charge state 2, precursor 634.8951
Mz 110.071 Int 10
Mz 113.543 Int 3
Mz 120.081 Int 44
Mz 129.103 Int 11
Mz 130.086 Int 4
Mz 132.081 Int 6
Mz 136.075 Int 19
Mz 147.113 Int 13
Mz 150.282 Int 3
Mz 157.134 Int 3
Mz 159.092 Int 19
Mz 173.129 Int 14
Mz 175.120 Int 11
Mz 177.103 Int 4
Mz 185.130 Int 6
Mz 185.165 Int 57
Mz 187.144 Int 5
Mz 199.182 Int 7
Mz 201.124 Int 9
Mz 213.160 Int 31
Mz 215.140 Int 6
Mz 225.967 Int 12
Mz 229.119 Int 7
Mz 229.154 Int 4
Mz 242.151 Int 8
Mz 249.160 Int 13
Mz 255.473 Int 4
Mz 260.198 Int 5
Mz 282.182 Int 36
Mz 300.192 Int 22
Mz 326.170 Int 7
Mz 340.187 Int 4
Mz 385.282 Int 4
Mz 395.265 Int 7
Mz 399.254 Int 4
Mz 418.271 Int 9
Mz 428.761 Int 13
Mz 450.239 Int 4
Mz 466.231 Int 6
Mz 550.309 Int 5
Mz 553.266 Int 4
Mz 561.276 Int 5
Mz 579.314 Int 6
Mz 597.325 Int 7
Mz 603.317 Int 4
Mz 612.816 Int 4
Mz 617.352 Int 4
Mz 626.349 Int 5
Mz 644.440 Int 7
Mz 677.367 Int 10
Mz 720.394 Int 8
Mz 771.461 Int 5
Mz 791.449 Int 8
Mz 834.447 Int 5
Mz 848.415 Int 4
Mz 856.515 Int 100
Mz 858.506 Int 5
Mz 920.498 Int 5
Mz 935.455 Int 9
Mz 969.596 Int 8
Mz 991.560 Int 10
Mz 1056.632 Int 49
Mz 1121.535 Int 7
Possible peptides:
#1 LVSIPDLLSAIK - 99%
PTMs: none
Elemental formula: C59H105N13O17
Calculated monoisotopic mass: 1267.7751 Da
Precursor mass error: +0.4 ppm
Intensity explained: 56%
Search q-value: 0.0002
Residues whose order the peaks leave open: L1-V2, P5-D6, S9-A10
Ion assignments: 147.113: y1 +K, 260.198: y2 +I, 418.271: y4 +SA, 644.440: y6 +LL, 856.515: y8 +PD, 428.761: y8 2+, 969.596: y9 +I, 1056.632: y10 +S, 213.160: b2 +LV, 300.192: b3 +S, 129.103: y1-H2O, 130.086: y1-NH3, 282.182: b3-H2O, 395.265: b4-H2O, 185.165: a2, 173.129: internal-SI-CO, 201.124: internal-SI, 229.119: internal-DL, 326.170: internal-IPD, 597.325: internal-PDLLSA
Another precursor seems to contribute: LAEIQEVWEELNATMK/3 at m/z 635.32, with 185.130: b2, 450.239: y4, 677.367: y6, 935.455: y8, 1121.535: y9

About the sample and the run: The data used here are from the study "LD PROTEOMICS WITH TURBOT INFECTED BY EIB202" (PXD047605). Derived from Scophthalmus maximus. Experimental condition: material: liver lipid droplets; time: 48 hours post-injection; treatment: PBS injection (control). Cleavage enzyme: trypsin. The fragmentation method was HCD, and the measurements were made on Q Exactive HF.